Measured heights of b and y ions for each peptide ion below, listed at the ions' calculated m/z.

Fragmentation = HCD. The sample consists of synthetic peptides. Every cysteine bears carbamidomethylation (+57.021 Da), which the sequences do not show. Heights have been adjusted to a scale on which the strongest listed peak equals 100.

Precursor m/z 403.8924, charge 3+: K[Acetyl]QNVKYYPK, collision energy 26
- 147.113 | 26.00 (y1)
- 244.166 | 100.00 (y2)
- 285.650 | 5.00 (y4++)
- 299.171 | 42.99 (b2)
- 320.692 | 2.00 (b5++)
- 349.697 | 13.00 (y5++)
- 399.231 | 8.00 (y6++)
- 402.224 | 18.99 (b6++)
- 407.229 | 30.00 (y3)
- 413.214 | 43.99 (b3)
- 456.253 | 41.99 (y7++)
- 483.756 | 16.00 (b7++)
- 512.283 | 62.99 (b4)
- 520.282 | 43.99 (y8++)
- 532.282 | 2.00 (b8++)
- 570.292 | 62.01 (y4)
- 640.378 | 9.00 (b5)
- 698.387 | 26.00 (y5)
- 797.456 | 4.00 (y6)
- 803.441 | 27.00 (b6)
- 911.499 | 2.00 (y7)
- 966.504 | 16.00 (b7)

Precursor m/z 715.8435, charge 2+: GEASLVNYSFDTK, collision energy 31
- 147.113 | 8.00 (y1)
- 187.071 | 100.00 (b2)
- 248.160 | 42.99 (y2)
- 258.108 | 37.99 (b3)
- 345.140 | 20.00 (b4)
- 363.187 | 26.00 (y3)
- 458.225 | 10.00 (b5)
- 487.235 | 1.00 (y8++)
- 510.256 | 26.00 (y4)
- 557.293 | 3.00 (b6)
- 597.288 | 49.00 (y5)
- 760.351 | 37.01 (y6)
- 834.399 | 1.00 (b8)
- 874.394 | 93.02 (y7)
- 973.463 | 87.99 (y8)
- 1086.547 | 26.00 (y9)
- 1173.579 | 24.00 (y10)
- 1244.616 | 12.00 (y11)

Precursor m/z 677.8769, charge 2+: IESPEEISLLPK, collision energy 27
- 147.113 | 3.00 (y1)
- 243.134 | 100.00 (b2)
- 244.166 | 46.00 (y2)
- 330.166 | 36.01 (b3)
- 357.250 | 12.00 (y3)
- 470.334 | 4.00 (y4)
- 513.297 | 100.00 (y9++)
- 556.261 | 7.00 (b5)
- 556.814 | 93.99 (y10++)
- 670.450 | 14.00 (y6)
- 685.304 | 3.00 (b6)
- 798.388 | 2.00 (b7)
- 799.492 | 17.00 (y7)
- 885.420 | 2.00 (b8)
- 928.535 | 14.00 (y8)
- 998.504 | 4.00 (b9)
- 1025.588 | 66.99 (y9)
- 1111.588 | 2.00 (b10)
- 1112.620 | 89.01 (y10)
- 1241.662 | 14.00 (y11)

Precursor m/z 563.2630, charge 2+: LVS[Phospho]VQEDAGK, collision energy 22
- 147.113 | 3.00 (y1)
- 204.134 | 5.00 (y2)
- 213.160 | 45.00 (b2)
- 275.171 | 11.00 (y3)
- 324.153 | 1.00 (y6++)
- 380.158 | 11.00 (b3)
- 390.198 | 7.00 (y4)
- 457.187 | 1.00 (y8++)
- 479.227 | 2.00 (b4)
- 506.721 | 13.00 (y9++)
- 519.241 | 12.00 (y5)
- 607.285 | 4.00 (b5)
- 647.299 | 33.01 (y6)
- 736.328 | 1.00 (b6)
- 746.368 | 14.00 (y7)
- 851.355 | 5.00 (b7)
- 913.366 | 100.00 (y8)
- 1012.435 | 5.00 (y9)

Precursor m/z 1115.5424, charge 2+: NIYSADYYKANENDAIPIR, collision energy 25
- 175.119 | 12.00 (y1)
- 228.134 | 25.00 (b2)
- 385.256 | 100.00 (y3)
- 391.198 | 18.99 (b3)
- 478.230 | 9.00 (b4)
- 498.340 | 9.00 (y4)
- 569.377 | 56.98 (y5)
- 664.294 | 25.00 (b6)
- 684.404 | 6.00 (y6)
- 783.899 | 12.00 (y13++)
- 798.447 | 15.00 (y7)
- 827.357 | 18.99 (b7)
- 841.413 | 6.00 (y14++)
- 876.931 | 11.00 (y15++)
- 920.447 | 30.00 (y16++)
- 927.489 | 11.00 (y8)
- 990.420 | 15.00 (b8)
- 1001.979 | 64.99 (y17++)
- 1041.532 | 39.99 (y9)
- 1058.521 | 5.00 (y18++)
- 1112.569 | 79.00 (y10)
- 1118.515 | 3.00 (b9)
- 1189.552 | 21.00 (b10)
- 1240.664 | 52.98 (y11)
- 1303.595 | 5.00 (b11)
- 1403.728 | 42.99 (y12)
- 1432.638 | 9.00 (b12)
- 1566.791 | 30.00 (y13)
- 1661.708 | 18.99 (b14)
- 1681.818 | 24.00 (y14)
- 1732.745 | 4.00 (b15)
- 1752.855 | 9.00 (y15)
- 1839.887 | 16.00 (y16)
- 1845.829 | 23.00 (b16)

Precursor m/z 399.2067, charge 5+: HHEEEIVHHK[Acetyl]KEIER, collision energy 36
- 138.066 | 18.01 (b2++)
- 175.119 | 66.02 (y1)
- 267.109 | 20.00 (b4++)
- 275.125 | 100.00 (b2)
- 304.162 | 45.00 (y2)
- 331.630 | 6.00 (b5++)
- 373.540 | 4.00 (y8+++)
- 404.168 | 6.00 (b3)
- 417.246 | 32.01 (y3)
- 422.748 | 7.00 (y6++)
- 491.277 | 25.00 (y7++)
- 533.210 | 5.00 (b4)
- 546.288 | 29.00 (y4)
- 559.807 | 17.00 (y8++)
- 662.253 | 28.00 (b5)
- 674.383 | 28.00 (y5)
- 775.337 | 13.00 (b6)
- 844.489 | 21.00 (y6)
- 981.548 | 12.00 (y7)

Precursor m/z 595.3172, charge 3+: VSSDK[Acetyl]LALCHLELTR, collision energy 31
- 175.119 | 7.00 (y1)
- 187.108 | 24.00 (b2)
- 276.167 | 5.00 (y2)
- 384.722 | 23.00 (y6++)
- 389.251 | 18.01 (y3)
- 464.737 | 26.00 (y7++)
- 518.293 | 34.01 (y4)
- 521.279 | 30.00 (y8++)
- 556.798 | 85.01 (y9++)
- 613.340 | 70.02 (y10++)
- 631.377 | 32.01 (y5)
- 698.392 | 70.02 (y11++)
- 755.906 | 28.00 (y12++)
- 768.436 | 43.99 (y6)
- 799.422 | 97.02 (y13++)
- 842.938 | 100.00 (y14++)
- 928.467 | 66.02 (y7)
- 1041.551 | 47.00 (y8)
- 1112.588 | 72.02 (y9)
- 1225.672 | 29.00 (y10)

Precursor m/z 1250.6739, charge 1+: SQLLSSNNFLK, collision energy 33
- 147.113 | 6.00 (y1)
- 216.098 | 73.00 (b2)
- 260.197 | 11.00 (y2)
- 329.182 | 96.00 (b3)
- 407.265 | 15.00 (y3)
- 442.266 | 26.00 (b4)
- 521.308 | 43.99 (y4)
- 529.298 | 17.00 (b5)
- 635.351 | 50.98 (y5)
- 722.383 | 64.99 (y6)
- 809.415 | 100.00 (y7)
- 844.416 | 18.01 (b8)
- 922.499 | 43.99 (y8)
- 991.484 | 39.99 (b9)
- 1035.583 | 33.01 (y9)

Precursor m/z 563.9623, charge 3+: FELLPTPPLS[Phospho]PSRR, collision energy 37
- 175.119 | 17.00 (y1)
- 277.118 | 100.00 (b2)
- 390.202 | 26.00 (b3)
- 495.250 | 34.01 (y8++)
- 515.305 | 6.00 (y4)
- 594.300 | 3.00 (y10++)
- 989.493 | 7.00 (y8)

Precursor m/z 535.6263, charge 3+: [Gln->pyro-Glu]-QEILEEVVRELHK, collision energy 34
- 147.113 | 13.00 (y1)
- 241.082 | 14.00 (b2)
- 284.172 | 10.00 (y2)
- 341.703 | 1.00 (y5++)
- 354.166 | 18.99 (b3)
- 391.238 | 3.00 (y6++)
- 397.256 | 4.00 (y3)
- 440.772 | 7.00 (y7++)
- 467.250 | 4.00 (b4)
- 505.293 | 32.01 (y8++)
- 526.298 | 2.00 (y4)
- 569.814 | 93.02 (y9++)
- 626.356 | 100.00 (y10++)
- 682.399 | 4.00 (y5)
- 682.898 | 15.00 (y11++)
- 781.468 | 6.00 (y6)
- 880.536 | 5.00 (y7)
- 1009.579 | 6.00 (y8)
- 1138.621 | 3.00 (y9)

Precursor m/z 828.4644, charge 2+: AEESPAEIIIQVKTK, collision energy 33
- 147.113 | 8.00 (y1)
- 201.087 | 100.00 (b2)
- 248.160 | 22.00 (y2)
- 330.130 | 31.01 (b3)
- 376.255 | 30.00 (y3)
- 417.162 | 18.01 (b4)
- 475.324 | 21.00 (y4)
- 514.214 | 6.00 (b5)
- 536.342 | 3.00 (y9++)
- 571.861 | 4.00 (y10++)
- 585.251 | 5.00 (b6)
- 603.382 | 28.00 (y5)
- 620.387 | 64.99 (y11++)
- 663.903 | 21.00 (y12++)
- 714.294 | 11.00 (b7)
- 716.466 | 46.00 (y6)
- 728.424 | 6.00 (y13++)
- 827.378 | 10.00 (b8)
- 829.551 | 58.01 (y7)
- 940.462 | 7.00 (b9)
- 942.635 | 40.99 (y8)
- 1071.677 | 31.01 (y9)
- 1142.714 | 23.00 (y10)
- 1239.767 | 83.98 (y11)
- 1326.799 | 15.00 (y12)
- 1455.842 | 9.00 (y13)